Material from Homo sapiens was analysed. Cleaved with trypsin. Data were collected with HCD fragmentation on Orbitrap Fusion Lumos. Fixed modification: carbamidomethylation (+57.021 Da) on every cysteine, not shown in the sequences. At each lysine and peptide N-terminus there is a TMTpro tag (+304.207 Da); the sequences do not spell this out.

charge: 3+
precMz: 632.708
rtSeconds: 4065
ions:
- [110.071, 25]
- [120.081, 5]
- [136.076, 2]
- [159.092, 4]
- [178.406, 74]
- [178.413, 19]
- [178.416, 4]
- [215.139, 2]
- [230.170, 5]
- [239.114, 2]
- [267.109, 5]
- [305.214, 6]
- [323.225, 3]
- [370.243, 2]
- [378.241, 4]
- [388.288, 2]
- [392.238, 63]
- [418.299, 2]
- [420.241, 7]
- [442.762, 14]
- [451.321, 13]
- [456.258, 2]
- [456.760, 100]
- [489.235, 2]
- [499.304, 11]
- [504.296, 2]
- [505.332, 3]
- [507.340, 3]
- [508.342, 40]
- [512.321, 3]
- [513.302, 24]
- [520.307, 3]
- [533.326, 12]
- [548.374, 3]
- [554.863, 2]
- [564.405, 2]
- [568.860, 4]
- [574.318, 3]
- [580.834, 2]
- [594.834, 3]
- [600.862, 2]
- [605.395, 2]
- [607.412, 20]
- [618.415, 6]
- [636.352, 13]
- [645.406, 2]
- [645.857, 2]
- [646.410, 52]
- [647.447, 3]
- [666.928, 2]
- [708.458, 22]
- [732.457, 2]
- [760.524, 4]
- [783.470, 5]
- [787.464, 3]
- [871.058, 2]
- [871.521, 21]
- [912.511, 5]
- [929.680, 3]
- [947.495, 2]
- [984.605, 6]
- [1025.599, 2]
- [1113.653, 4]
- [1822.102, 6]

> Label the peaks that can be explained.
y1	451.321
y2	508.342
y3	607.412
y4	708.458
y5	871.521
y6	984.605
y7	1113.653
b1	420.241
b2	533.326
b3	646.410
b4	783.470
b4^2	392.238
b5	912.511
b5^2	456.760
b6	1025.599
b6^2	513.302
b7^2	594.834
b6-18^2	504.296
b8-18^2	636.352
a2	505.332
a3	618.415
internal-HE-28	239.114
internal-HE	267.109
imm(H)	110.071
imm(Y)	136.076
tag ion	305.214

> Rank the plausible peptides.
DLIHEIYTVGK
Match probability: 99%

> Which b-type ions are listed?
b1, b2, b3, b4, b5, b6 and b7.

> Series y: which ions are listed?
y1, y2, y3, y4, y5, y6 and y7.

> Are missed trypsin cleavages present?
Missed sites: 0.

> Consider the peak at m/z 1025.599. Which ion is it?
mz=1025.599; ion=b6; description=the first 6 residues (DLIHEI), charge 1+